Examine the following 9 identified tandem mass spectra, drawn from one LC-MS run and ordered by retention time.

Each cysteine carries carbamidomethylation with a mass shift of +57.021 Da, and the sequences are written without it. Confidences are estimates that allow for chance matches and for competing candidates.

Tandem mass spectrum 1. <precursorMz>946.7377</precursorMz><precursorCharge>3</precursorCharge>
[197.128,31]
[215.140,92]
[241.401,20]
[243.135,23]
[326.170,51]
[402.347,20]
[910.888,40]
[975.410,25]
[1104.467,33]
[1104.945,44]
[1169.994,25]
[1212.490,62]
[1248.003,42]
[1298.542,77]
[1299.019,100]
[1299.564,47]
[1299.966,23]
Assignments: 910.888 = y16++; 975.410 = y17++ +E; 1104.467 = y19++ +EE; 1212.490 = y21++ +SE; 1248.003 = y22++ +A; 1298.542 = y23++ +T; 243.135 = b2 +EI; 326.170 = b3-H2O; 215.140 = a2
Proposed sequence: EITASEEEEGEGEGEREGEEEEEKK [good, 90%]
PTMs: none | Measured neutral mass: 2837.191 Da | Order not shown by the fragments: E1-I2, S5-E6, G10-K25

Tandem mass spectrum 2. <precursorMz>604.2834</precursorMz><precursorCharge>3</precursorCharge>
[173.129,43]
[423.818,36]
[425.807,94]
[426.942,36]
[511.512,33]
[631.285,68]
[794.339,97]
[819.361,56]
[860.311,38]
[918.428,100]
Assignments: 819.361 = y7; 918.428 = y8 +V; 631.285 = b6; 794.339 = b7 +Y
Proposed sequence: RGTDSNYVVDENTQGR [good, 90%]
PTMs: none | Measured neutral mass: 1809.828 Da | Order not shown by the fragments: R1-N6, D10-R16

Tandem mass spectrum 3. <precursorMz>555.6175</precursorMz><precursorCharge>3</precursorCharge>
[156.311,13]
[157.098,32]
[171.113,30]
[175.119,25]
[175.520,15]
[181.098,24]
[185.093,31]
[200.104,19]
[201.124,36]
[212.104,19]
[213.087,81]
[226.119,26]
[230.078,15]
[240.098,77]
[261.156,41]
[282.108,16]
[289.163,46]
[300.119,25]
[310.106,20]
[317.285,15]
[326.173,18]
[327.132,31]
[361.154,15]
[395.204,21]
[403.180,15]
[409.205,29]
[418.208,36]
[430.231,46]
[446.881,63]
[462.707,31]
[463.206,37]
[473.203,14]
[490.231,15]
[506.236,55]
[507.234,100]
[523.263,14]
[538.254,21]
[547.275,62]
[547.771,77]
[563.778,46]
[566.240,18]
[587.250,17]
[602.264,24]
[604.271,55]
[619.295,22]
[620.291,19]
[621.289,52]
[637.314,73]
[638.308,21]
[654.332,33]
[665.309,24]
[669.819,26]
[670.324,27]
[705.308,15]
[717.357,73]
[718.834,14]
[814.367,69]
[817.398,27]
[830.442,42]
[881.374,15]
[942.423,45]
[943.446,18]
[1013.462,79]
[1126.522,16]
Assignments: 261.156 = y2 +NK; 490.231 = y4 +ND; 604.271 = y5 +N; 717.357 = y6 +I; 830.442 = y7 +I; 171.113 = b2 +GI; 523.263 = b5 +NHT; 637.314 = b6 +N; 418.208 = b8++ +PT; 473.203 = y4-NH3; 587.250 = y5-NH3; 506.236 = b5-NH3; 619.295 = b6-H2O; 817.398 = b8-H2O; 409.205 = b8-H2O++
Proposed sequence: GINHTNPTIINNDNK [firm, 99%]
PTMs: none | Measured neutral mass: 1663.831 Da | Order not shown by the fragments: G1-I2, N3-T5, P7-T8, N12-D13, N14-K15

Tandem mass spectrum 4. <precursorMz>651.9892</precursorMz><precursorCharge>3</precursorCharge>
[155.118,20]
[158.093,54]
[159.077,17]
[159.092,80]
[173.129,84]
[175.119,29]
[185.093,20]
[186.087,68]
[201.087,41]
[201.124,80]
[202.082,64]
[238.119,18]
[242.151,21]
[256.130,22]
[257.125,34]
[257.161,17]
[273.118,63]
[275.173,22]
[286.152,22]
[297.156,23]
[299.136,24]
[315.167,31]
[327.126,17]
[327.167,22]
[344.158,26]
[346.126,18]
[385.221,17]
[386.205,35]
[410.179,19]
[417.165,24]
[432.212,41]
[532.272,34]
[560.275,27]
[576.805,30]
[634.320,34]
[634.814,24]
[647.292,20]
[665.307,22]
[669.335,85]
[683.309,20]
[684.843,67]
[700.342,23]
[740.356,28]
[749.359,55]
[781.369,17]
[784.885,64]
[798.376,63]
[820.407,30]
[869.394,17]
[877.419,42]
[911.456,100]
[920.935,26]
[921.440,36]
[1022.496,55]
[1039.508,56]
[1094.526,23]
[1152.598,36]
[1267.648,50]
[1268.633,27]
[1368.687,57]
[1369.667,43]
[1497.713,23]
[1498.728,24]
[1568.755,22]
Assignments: 275.173 = y2 +QK; 532.272 = y4 +EQ; 669.335 = y5 +H; 798.376 = y6 +E; 911.456 = y7 +L; 1039.508 = y8 +Q; 1152.598 = y9 +I; 576.805 = y9++; 1267.648 = y10 +D; 634.320 = y10++; 1368.687 = y11 +T; 684.843 = y11++; 1497.713 = y12 +E; 749.359 = y12++; 1568.755 = y13 +A; 784.885 = y13++; 820.407 = y14++ +A; 877.419 = y15++ +N; 920.935 = y16++ +S; 201.124 = b2 +LS; 315.167 = b3 +N; 386.205 = b4 +A; 257.161 = y2-H2O; 385.221 = y3-H2O; 1022.496 = y8-NH3; 740.356 = y12-H2O++; 297.156 = b3-H2O; 173.129 = a2; 158.093 = internal-NA-CO; 186.087 = internal-NA; 201.087 = internal-AE; 202.082 = internal-SN; 242.151 = internal-IQ; 257.125 = internal-QQ; 273.118 = internal-SNA; 344.158 = internal-SNAA; 346.126 = internal-ETD; 417.165 = internal-AETD; 921.440 = y16++ 13C; 1498.728 = y12 13C
Proposed sequence: LSNAAETDIQLEHEQQK [firm, 99%]
PTMs: none | Measured neutral mass: 1952.946 Da | Order not shown by the fragments: E14-Q15, Q16-K17

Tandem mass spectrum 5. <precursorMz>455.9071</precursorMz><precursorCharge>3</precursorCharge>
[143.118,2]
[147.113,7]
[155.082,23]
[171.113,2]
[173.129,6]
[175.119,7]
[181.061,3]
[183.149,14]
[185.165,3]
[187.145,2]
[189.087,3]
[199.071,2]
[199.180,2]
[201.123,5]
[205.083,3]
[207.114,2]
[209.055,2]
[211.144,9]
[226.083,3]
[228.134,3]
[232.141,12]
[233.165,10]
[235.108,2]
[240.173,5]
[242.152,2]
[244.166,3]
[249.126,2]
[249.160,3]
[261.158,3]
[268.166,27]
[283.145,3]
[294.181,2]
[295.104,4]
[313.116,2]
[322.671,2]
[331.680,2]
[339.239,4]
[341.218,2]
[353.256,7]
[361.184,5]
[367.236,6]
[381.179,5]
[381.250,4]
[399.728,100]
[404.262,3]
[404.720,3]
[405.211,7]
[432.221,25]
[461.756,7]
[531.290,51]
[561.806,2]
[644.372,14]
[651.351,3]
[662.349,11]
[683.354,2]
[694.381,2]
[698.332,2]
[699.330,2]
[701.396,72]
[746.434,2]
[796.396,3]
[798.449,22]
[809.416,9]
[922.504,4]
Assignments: 175.119 = y1 +R; 404.262 = y3 +TK; 662.349 = y5 +EE; 331.680 = y5++; 809.416 = y6 +F; 405.211 = y6++; 922.504 = y7 +L; 461.756 = y7++; 561.806 = y9++ +SL; 322.671 = y5-H2O++; 226.083 = b2-H2O; 313.116 = b3-H2O; 683.354 = prec++
Proposed sequence: ENSLLFEETKR [good, 90%]
PTMs: none | Measured neutral mass: 1364.699 Da | Order not shown by the fragments: E1-N2, S3-L4, T9-K10
Looks chimeric with: LPGIVAEGR, 2+, precursor 456.27. Ions: 211.144 = b2; 232.141 = y2; 268.166 = b3; 361.184 = y3; 381.250 = b4; 432.221 = y4; 531.290 = y5; 644.372 = y6; 701.396 = y7; 798.449 = y8

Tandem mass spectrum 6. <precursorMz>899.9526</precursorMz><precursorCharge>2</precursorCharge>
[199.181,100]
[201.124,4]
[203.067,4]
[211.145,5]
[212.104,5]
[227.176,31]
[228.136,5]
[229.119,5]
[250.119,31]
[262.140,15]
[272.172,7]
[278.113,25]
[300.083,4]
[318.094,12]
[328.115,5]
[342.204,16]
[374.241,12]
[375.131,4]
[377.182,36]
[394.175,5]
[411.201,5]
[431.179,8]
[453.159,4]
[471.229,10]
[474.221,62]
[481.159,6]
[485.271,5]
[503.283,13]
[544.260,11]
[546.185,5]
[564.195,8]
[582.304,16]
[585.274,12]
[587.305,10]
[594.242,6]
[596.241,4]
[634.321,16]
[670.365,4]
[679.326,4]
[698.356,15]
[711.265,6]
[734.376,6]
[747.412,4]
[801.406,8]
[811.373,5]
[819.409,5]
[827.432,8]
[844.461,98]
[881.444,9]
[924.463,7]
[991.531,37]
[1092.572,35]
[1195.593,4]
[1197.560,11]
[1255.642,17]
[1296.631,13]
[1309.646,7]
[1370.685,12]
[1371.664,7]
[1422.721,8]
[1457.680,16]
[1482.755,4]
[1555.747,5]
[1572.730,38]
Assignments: 262.140 = y2 +DK; 474.221 = y4 +PD; 587.305 = y5 +I; 734.376 = y6 +F; 881.444 = y7 +F; 1195.593 = y10 +NSI; 1309.646 = y11 +N; 278.113 = b2 +NY; 377.182 = b3 +V; 250.119 = a2; 328.115 = internal-PDD
Proposed sequence: NYVINNSIFFIPDDK [firm, 99%]
PTMs: none | Measured neutral mass: 1797.891 Da | Order not shown by the fragments: N1-Y2, N6-I8, P12-D13, D14-K15

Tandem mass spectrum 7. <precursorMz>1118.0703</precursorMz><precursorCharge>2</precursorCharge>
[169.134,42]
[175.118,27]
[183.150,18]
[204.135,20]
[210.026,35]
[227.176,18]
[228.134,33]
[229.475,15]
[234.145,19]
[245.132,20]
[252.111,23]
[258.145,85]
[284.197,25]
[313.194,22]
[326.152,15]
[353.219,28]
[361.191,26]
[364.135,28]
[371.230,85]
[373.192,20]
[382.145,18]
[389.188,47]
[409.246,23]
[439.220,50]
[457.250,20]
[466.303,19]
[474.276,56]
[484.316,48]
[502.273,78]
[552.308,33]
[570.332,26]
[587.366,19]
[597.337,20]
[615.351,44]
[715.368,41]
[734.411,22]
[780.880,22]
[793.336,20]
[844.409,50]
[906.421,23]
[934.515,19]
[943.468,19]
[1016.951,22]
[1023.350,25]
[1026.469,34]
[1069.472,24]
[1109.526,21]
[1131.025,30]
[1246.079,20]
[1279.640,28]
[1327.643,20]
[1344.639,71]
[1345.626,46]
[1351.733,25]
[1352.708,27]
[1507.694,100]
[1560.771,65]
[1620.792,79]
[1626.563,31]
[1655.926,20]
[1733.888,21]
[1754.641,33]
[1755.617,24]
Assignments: 439.220 = y3 +YEK; 552.308 = y4 +I; 715.368 = y5 +Y; 844.409 = y6 +E; 943.468 = y7 +V; 1344.639 = y11; 1507.694 = y12 +Y; 1620.792 = y13 +I; 1733.888 = y14 +I; 245.132 = b2 +LM; 389.188 = b4 +SG; 502.273 = b5 +L; 615.351 = b6 +I; 258.145 = y2-H2O; 597.337 = b6-H2O; 361.191 = a4; 474.276 = a5; 284.197 = internal-GLI; 371.230 = internal-SGLI
Proposed sequence: LMSGLIIYGTNEVEYIYEK [firm, 99%]
PTMs: none | Measured neutral mass: 2234.126 Da | Order not shown by the fragments: L1-M2, S3-G4, G9-E12, Y17-K19

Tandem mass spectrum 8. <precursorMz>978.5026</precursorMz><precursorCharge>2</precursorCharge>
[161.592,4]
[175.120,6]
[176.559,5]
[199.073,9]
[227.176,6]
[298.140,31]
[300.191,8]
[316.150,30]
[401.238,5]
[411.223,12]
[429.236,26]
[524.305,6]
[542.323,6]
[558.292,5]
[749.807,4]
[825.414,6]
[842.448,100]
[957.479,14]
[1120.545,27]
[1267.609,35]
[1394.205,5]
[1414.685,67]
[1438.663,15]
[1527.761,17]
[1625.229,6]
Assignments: 175.120 = y1 +R; 842.448 = y7; 957.479 = y8 +D; 1120.545 = y9 +Y; 1267.609 = y10 +F; 1414.685 = y11 +F; 1527.761 = y12 +I; 316.150 = b3 +ESV; 429.236 = b4 +L; 542.323 = b5 +I; 825.414 = y7-NH3; 199.073 = b2-H2O; 298.140 = b3-H2O; 411.223 = b4-H2O; 524.305 = b5-H2O; 227.176 = internal-LI; 300.191 = internal-SVL
Proposed sequence: ESVLIFFYDPNQNTLR [firm, 99%]
PTMs: none | Measured neutral mass: 1954.991 Da | Order not shown by the fragments: E1-V3, P10-L15

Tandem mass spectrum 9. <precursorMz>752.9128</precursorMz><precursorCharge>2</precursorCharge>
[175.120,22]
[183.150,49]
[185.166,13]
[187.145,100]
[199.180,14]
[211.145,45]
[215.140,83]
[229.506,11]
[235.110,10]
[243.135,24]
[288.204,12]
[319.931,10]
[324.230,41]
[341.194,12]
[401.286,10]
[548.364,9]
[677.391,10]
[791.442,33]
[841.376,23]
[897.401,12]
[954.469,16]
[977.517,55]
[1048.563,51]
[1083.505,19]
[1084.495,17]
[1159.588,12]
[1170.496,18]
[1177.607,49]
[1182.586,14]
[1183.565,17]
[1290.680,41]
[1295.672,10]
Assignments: 175.120 = y1 +R; 288.204 = y2 +I; 401.286 = y3 +I; 548.364 = y4 +F; 677.391 = y5 +E; 791.442 = y6 +N; 977.517 = y7 +W; 1048.563 = y8 +A; 1177.607 = y9 +E; 1290.680 = y10 +L; 215.140 = b2 +TL; 1159.588 = y9-H2O; 187.145 = a2; 243.135 = internal-LE
Proposed sequence: TLLEAWNEFIIR [firm, 99%]
PTMs: none | Measured neutral mass: 1503.811 Da | Order not shown by the fragments: T1-L2

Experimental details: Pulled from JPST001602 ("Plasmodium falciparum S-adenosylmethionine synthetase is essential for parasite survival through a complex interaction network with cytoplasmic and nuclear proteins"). Experimental condition: organism: Plasmodium falciparum; strain: NF54; extract: streptavidin pull-down of biotinylated proteins; method: nanoLC-MS/MS Orbitrap Exploris 480 DDA positive mode. Digested with trypsin. Acquired with HCD fragmentation.